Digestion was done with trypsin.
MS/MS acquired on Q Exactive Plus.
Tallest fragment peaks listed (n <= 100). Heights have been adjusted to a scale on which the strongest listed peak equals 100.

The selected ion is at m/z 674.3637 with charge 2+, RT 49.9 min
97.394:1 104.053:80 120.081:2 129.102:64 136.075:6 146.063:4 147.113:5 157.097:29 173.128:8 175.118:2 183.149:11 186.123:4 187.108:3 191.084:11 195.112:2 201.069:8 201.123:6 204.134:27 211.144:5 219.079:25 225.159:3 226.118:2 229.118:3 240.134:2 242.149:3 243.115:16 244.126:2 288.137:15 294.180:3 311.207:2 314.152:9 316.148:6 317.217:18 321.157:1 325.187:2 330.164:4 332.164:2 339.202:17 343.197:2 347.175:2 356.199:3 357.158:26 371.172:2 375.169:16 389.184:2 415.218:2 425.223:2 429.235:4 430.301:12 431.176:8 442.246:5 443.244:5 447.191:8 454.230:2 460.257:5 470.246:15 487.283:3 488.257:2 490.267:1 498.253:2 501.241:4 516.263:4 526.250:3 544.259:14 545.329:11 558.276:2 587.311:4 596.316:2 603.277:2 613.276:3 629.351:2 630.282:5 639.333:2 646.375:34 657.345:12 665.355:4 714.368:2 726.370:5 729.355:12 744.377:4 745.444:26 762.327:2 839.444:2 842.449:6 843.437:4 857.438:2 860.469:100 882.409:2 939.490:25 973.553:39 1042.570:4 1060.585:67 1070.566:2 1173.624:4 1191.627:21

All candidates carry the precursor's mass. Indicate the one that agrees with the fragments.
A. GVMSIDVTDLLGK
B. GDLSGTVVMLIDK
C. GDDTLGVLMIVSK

A = GVMSIDVTDLLGK.

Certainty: confident
Fragment assignments: {"860.47": "y_8", "104.05": "immonium M", "1060.59": "y_10", "129.10": "a_2", "973.55": "y_9", "646.38": "y_6", "157.10": "b_2", "204.13": "y_2", "357.16": "b_4-H2O", "745.44": "y_7", "219.08": "internal MS", "1191.63": "y_11", "317.22": "y_3", "375.17": "b_4", "288.14": "b_3", "470.25": "b_5-H2O", "430.30": "y_4", "191.08": "internal MS-CO", "545.33": "y_5", "314.15": "internal MSI-H2O", "173.13": "internal SI-CO", "431.18": "internal DVTD", "201.07": "internal MS-H2O", "447.19": "internal MSID", "316.15": "internal SID", "201.12": "internal SI", "147.11": "y_1", "460.26": "a_5", "587.31": "y_11-H2O^2", "186.12": "y_2-H2O", "843.44": "y_8-NH3", "665.36": "p-H2O^2", "330.16": "internal TDL", "1042.57": "y_10-H2O", "1173.62": "y_11-H2O", "429.24": "internal IDVT", "229.12": "internal ID", "187.11": "y_2-NH3", "487.28": "y_9^2", "347.18": "a_4", "596.32": "y_11^2", "332.16": "internal MSI", "629.35": "y_6-NH3", "415.22": "internal SIDV", "488.26": "b_5", "603.28": "b_6"}
Apparently also in the isolation window: IQTFYNDSLPIVEYYR, 3+, precursor 674.34. Ions: y_1 175.12, b_2 242.15, b_3 343.20, b_4 490.27, y_3 501.24, y_4 630.28, y_5 729.36, y_7 939.49